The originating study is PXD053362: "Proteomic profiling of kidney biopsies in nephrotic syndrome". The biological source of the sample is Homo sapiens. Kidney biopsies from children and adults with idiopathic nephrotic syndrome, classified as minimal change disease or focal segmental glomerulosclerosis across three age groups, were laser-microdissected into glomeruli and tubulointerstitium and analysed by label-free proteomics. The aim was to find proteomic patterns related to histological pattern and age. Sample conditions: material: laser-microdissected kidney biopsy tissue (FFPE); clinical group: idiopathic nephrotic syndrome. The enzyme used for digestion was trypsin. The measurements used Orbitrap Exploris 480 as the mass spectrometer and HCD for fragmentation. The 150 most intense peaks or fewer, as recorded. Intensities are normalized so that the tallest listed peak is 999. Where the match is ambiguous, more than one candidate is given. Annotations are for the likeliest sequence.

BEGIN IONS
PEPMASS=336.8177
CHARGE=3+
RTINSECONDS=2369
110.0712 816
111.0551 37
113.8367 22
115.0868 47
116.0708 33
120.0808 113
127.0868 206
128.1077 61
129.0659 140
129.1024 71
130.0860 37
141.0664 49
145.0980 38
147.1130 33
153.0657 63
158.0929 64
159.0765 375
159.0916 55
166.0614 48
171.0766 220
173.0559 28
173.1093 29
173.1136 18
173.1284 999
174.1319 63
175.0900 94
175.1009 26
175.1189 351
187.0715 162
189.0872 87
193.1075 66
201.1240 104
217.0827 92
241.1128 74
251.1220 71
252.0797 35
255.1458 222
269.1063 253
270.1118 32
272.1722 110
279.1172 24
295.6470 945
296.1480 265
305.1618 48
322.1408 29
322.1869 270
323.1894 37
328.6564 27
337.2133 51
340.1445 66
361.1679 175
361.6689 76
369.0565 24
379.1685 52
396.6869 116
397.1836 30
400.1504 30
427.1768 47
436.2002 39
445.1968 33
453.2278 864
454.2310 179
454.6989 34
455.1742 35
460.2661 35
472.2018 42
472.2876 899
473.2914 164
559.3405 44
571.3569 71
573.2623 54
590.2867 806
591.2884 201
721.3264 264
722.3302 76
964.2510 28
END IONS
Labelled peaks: 175.1189 y1 +R, 322.1869 y2 +F, 453.2278 y3 +M, 590.2867 y4 +H, 295.6470 y4++, 721.3264 y5 +M, 361.1679 y5++, 241.1128 y5+++, 396.6869 y6++ +A, 217.0827 b2 +TD, 158.0929 y1-NH3, 305.1618 y2-NH3, 436.2002 y3-NH3, 573.2623 y4-NH3, 445.1968 y7-H2O++, 189.0872 a2, 159.0765 int DA-CO, 187.0715 int DA, 251.1220 int MF-CO, 269.1063 int MH, 279.1172 int MF, 340.1445 int AMH, 400.1504 int MHM, 455.1742 int DAMH, 110.0712 immonium H, 120.0808 immonium F, 270.1118 int MH isotope, 296.1480 y4++ isotope, 323.1894 y2 isotope, 361.6689 y5++ isotope, 454.2310 y3 isotope, 591.2884 y4 isotope, 722.3302 y5 isotope
Top hit: TDAMHMFR, confident, 99%
Modifications: none
Formula: C42H65N13O12S2
Explained intensity: 61%
From protein: Sodium/mannose cotransporter SLC5A10 (SLC5A10, A0PJK1)
Protein positions: 247-254
Measured neutral mass: 1007.431 Da